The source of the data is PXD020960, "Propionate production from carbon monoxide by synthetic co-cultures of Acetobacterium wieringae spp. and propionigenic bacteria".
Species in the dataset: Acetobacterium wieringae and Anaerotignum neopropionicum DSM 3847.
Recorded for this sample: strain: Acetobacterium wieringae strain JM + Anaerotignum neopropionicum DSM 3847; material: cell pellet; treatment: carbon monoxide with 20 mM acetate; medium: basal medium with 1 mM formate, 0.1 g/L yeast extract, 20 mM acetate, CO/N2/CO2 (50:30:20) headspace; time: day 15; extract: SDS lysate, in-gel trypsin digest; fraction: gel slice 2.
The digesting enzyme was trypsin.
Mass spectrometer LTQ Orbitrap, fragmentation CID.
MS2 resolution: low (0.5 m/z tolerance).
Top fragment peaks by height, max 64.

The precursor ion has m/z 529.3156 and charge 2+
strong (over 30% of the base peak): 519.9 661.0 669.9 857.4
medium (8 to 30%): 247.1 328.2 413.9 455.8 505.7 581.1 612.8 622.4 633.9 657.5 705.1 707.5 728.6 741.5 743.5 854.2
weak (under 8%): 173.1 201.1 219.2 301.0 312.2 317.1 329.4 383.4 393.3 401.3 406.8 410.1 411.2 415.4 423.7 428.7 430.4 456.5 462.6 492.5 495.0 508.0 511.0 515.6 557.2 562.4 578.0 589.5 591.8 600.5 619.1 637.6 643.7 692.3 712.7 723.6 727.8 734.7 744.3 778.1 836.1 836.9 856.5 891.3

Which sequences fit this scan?
LSEAGGILLGK (99%)

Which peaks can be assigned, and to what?
| m/z | ion |
|---|---|
| 173.1 | a2 |
| 201.1 | b2 |
| 312.2 | b3-H2O |
| 317.1 | y3 |
| 401.3 | b4 |
| 430.4 | y4 |
| 519.9 | precursor-H2O++ |
| 600.5 | y6 |
| 657.5 | y7 |
| 728.6 | y8 |
| 741.5 | b8 |
| 857.4 | y9 |

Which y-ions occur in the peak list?
y3, y4, y6, y7, y8 and y9.

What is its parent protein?
Glutamyl-tRNA(Gln) amidotransferase subunit A (gatA, A0ABY6HF40, Acetobacterium wieringae), residues 111 to 121.

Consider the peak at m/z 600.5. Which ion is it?
m/z 600.5, ion y6, the last 6 residues (GILLGK), charge 1+.